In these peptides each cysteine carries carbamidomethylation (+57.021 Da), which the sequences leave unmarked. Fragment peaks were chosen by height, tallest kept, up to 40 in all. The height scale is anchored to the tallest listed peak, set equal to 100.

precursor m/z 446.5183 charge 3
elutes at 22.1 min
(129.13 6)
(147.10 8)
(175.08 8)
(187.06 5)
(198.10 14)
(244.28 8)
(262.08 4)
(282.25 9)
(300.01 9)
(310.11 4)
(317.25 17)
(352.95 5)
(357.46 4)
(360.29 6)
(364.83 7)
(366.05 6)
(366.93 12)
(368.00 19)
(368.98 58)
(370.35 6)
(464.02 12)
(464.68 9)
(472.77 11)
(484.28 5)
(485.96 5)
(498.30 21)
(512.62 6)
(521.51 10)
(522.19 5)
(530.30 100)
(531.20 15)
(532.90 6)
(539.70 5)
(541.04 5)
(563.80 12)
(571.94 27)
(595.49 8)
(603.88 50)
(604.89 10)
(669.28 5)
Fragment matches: y1 = 175.08, y4 = 484.28, y5++ = 300.01, y8++ = 472.77, y9++ = 530.30, y10++ = 603.88, b4 = 522.19
Possible peptides:
#1 MM[Oxidation]DQM[Oxidation]ANHATR, fair, 70%
#2 M[Oxidation]MDQM[Oxidation]ANHATR, speculative, 30%
Precursor neutral mass: 1336.533 Da

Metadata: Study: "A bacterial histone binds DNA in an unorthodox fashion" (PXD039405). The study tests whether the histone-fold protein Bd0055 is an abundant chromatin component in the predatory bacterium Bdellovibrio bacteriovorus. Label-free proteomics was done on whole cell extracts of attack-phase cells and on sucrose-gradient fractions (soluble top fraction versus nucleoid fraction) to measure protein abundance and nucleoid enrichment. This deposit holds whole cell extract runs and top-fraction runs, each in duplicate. The sample: organism: Bdellovibrio bacteriovorus; material: cells; extract: sucrose gradient top fraction (soluble cytosolic proteins); method: LTQ Orbitrap Velos, CID, 120 min stepped gradient. Digestion: trypsin. Fragmentation method: CID. Fragment masses are of low resolution, good to about 0.5 m/z.